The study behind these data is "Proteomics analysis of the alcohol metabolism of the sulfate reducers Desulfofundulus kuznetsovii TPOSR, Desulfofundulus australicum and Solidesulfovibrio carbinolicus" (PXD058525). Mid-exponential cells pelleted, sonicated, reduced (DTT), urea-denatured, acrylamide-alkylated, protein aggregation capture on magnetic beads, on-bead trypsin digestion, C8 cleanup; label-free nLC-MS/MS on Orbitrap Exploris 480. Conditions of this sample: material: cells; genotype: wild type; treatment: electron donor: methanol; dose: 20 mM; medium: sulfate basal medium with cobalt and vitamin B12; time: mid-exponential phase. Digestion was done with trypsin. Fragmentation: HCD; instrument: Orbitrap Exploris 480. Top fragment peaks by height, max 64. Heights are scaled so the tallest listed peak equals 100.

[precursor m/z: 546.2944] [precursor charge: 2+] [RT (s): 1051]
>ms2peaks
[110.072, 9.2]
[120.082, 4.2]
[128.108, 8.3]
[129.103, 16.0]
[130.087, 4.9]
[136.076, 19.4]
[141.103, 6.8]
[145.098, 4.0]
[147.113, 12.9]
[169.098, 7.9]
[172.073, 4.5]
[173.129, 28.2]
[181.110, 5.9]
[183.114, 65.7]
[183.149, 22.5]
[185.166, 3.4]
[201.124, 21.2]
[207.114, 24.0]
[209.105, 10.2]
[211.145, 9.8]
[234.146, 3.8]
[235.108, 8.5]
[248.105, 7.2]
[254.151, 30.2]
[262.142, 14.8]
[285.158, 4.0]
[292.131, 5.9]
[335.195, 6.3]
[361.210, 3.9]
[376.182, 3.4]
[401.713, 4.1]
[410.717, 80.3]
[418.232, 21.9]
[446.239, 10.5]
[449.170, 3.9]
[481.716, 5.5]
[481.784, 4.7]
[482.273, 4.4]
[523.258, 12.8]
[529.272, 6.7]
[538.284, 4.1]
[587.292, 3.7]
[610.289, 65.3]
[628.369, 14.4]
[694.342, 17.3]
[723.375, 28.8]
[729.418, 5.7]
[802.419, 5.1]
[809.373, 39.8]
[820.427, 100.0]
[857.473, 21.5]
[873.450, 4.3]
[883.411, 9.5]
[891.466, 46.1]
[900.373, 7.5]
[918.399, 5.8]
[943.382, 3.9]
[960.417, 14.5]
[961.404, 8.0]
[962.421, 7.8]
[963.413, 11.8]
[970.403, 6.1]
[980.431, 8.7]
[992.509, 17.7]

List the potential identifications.
VTAPISGMTSK (99%)

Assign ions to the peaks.
147.113 is y1, 234.146 is y2, 335.195 is y3, 523.258 is y5, 610.289 is y6, 723.375 is y7, 820.427 is y8, 410.717 is y8 2+, 891.466 is y9, 446.239 is y9 2+, 992.509 is y10, 201.124 is b2, 129.103 is y1-H2O, 130.087 is y1-NH3, 802.419 is y8-H2O, 401.713 is y8-H2O 2+, 873.450 is y9-H2O, 183.114 is b2-H2O, 254.151 is b3-H2O, 173.129 is a2, 141.103 is internal AP-CO, 169.098 is internal AP, 183.149 is internal PI-CO, 211.145 is internal PI, 587.292 is internal PISGMT

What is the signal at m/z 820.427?
mz=820.427; ion=y8; description=the last 8 residues (PISGMTSK), charge 1+

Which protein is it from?
Efflux transporter periplasmic adaptor subunit (C3Y92_13035, A0A4P6I2N6, Solidesulfovibrio carbinolicus), residues 183 to 193.

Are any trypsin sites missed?
No, none.

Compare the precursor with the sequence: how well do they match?
Using the theoretical m/z of 546.2919, one obtains an error of +4.6 ppm.